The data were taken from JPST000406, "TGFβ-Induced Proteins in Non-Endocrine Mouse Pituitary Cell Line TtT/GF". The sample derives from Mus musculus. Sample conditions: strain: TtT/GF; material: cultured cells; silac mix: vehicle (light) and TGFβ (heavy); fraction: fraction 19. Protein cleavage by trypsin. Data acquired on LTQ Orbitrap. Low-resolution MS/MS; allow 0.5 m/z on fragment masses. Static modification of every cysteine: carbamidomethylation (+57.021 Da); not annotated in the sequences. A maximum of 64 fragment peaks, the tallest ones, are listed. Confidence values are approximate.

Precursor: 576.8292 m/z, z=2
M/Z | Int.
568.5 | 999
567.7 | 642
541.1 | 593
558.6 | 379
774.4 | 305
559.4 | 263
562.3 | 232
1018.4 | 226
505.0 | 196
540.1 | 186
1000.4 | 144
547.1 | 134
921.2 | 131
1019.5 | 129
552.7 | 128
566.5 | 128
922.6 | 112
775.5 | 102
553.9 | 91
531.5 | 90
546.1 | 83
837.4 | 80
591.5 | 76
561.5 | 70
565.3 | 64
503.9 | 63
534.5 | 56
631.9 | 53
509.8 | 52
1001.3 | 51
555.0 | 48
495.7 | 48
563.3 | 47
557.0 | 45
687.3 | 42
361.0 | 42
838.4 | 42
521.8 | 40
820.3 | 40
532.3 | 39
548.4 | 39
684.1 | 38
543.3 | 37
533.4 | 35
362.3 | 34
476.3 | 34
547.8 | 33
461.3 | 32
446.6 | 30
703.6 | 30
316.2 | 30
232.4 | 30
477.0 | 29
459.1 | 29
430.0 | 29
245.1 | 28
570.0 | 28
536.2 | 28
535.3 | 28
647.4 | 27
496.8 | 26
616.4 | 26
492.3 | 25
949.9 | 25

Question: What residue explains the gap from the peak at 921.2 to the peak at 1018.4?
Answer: With a residue mass of 97.1, proline (P) matches the gap of 97.2.

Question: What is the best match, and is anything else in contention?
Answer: {"K[+6.0201]PFPDFVYK[+6.0201]": 0.99}

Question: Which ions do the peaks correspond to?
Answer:
| m/z | ion |
|---|---|
| 316.2 | y2 |
| 459.1 | b4-NH3 |
| 476.3 | b4 |
| 562.3 | y4 |
| 567.7 | precursor-H2O(2+) |
| 774.4 | y6 |
| 775.5 | y6 iso1 |
| 820.3 | b7-NH3 |
| 837.4 | b7 |
| 838.4 | b7 iso1 |
| 921.2 | y7 |
| 1000.4 | b8 |
| 1001.3 | b8 iso1 |
| 1018.4 | y8 |
| 1019.5 | y8 iso1 |

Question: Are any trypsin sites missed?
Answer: Zero.

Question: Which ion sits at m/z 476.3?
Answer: The peak at m/z 476.3 comes from b4, that is, the first 4 residues (KPFP), charge 1+.